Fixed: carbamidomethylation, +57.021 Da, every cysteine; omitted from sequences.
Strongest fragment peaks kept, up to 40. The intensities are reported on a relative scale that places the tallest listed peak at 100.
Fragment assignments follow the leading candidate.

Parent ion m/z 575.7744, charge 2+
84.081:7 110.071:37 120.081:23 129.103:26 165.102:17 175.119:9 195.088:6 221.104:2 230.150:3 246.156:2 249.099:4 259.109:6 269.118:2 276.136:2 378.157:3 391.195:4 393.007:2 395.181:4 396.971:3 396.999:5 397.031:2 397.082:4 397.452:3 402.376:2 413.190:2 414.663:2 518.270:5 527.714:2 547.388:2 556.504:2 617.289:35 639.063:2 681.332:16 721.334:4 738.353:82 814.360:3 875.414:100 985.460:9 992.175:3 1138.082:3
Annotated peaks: y1 = 175.12, y2 = 246.16, y5 = 518.27, y6 = 681.33, y7 = 738.35, y8 = 875.41, b2 = 276.14, b3 = 413.19, y7-NH3 = 721.33, y9-H2O = 985.46, b2-NH3 = 259.11, b3-H2O = 395.18, int(HG) = 195.09, imm. H = 110.07, imm. F = 120.08
Proposed peptides:
* FQHGYNASAR	firm, 99%
Theoretical neutral mass: 1149.5316 Da
Error: +2.3 ppm
Explained intensity: 68%
Cleavages seen: 6 of 9
Observed mass: 1149.534 Da
Order taken from the database: F1-Q2, N6-S8

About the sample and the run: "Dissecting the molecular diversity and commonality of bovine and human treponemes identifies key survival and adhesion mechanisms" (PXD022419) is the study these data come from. The peptides result from digestion with trypsin. Spectra were acquired on Q Exactive.